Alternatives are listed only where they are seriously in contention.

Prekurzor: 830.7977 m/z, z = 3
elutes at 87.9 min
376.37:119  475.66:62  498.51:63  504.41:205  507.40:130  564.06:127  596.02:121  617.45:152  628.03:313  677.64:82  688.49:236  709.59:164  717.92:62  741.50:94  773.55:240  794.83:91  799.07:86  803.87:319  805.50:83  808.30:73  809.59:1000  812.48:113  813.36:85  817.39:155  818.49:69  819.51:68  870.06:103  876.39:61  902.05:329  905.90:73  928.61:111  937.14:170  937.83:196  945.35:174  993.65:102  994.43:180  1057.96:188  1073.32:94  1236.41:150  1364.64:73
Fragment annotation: 376.37 is y1+ | 504.41 is y2+ | 507.40 is b7++ | 564.06 is b8++ | 617.45 is y3+ | 628.03 is b9++ | 688.49 is y4+ | 709.59 is b10++ | 773.55 is b11++ | 799.07 is y11-H2O++ | 808.30 is y11++ | 817.39 is y5+ | 818.49 is y5+ isotope | 876.39 is b6+ | 902.05 is b13++ | 928.61 is b14-H2O++ or y6-NH3+ | 937.83 is b14++ | 945.35 is y6+ | 994.43 is b15++ | 1057.96 is b16++ or y16++ | 1364.64 is y9+
Putative peptide: [TMT6plex]-M[Oxidation]AIITTHLQYQQEAIQK[TMT6plex] (confidence 99%)
PTMs: a TMT 6/10/11-plex tag on the N-terminus, oxidation on M1 and a TMT 6/10/11-plex tag on K17 | Chemical formula: C105[13C]8H186N26[15N]2O32S | Calculated monoisotopic mass: 2489.3718 Da | Error: -0.2 ppm | Matched intensity: 54% | Bonds covered: 11 of 16 | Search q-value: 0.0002 | Protein match: BLOC-1-related complex subunit 7 (BORCS7, Q96B45) | Measured neutral mass: 2489.371 Da

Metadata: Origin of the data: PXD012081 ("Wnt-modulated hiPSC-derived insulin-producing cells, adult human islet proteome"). The sample originates from Homo sapiens. Recorded for this sample: run type: fraction series; material: hiPSC-derived pancreatic endocrine cells and adult pancreatic islets (mixed in TMT pool); extract: basic pH reversed-phase peptide fraction. Enzyme used for proteolysis: trypsin. Fragment spectra were generated by CID and measured on Orbitrap Fusion. Fragment masses are of low resolution, good to about 0.5 m/z.